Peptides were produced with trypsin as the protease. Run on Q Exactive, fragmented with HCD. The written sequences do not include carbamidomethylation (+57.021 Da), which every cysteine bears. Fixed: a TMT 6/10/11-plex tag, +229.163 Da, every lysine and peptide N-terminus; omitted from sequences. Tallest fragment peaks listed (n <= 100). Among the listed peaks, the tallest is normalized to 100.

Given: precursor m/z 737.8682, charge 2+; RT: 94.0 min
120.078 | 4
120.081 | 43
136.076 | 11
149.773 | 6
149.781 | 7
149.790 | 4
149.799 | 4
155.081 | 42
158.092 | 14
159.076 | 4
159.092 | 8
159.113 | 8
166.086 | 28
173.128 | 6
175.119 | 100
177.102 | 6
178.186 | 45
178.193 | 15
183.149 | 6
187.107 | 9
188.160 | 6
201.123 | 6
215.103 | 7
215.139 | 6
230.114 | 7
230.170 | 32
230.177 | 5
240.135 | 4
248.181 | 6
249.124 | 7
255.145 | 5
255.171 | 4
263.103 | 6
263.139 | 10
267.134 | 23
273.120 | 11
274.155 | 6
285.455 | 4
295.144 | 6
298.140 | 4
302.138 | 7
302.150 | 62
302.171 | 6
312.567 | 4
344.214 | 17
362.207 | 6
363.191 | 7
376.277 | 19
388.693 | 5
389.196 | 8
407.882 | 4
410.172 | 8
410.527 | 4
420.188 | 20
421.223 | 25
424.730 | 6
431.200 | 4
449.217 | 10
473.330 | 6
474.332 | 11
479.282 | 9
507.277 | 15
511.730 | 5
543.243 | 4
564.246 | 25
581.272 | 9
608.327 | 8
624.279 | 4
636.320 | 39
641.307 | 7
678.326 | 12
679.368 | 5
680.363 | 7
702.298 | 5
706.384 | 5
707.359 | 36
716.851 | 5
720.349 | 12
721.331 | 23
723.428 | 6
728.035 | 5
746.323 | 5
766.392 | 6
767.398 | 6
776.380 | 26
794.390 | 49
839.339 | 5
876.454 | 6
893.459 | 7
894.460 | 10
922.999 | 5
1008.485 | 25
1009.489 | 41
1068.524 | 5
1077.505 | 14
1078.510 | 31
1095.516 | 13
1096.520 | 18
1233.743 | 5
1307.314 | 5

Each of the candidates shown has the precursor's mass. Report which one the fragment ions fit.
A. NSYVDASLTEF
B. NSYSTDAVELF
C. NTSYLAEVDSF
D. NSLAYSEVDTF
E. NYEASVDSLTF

Final answer: E, NYEASVDSLTF.

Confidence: high, 99%
Marked peaks:
794.390 → b5
120.081 → imm(F)
636.320 → b3
707.359 → b4
230.170 → whole tag
166.086 → y1
776.380 → b5-H2O
1008.485 → b7
267.134 → y2
344.214 → b1
507.277 → b2
1077.505 → b8-H2O
1095.516 → b8
136.076 → imm(Y)
479.282 → a2
608.327 → a3
302.138 → int(SVD)
893.459 → b6
249.124 → y2-H2O
766.392 → a5
362.207 → y3-H2O
302.171 → int(SLT)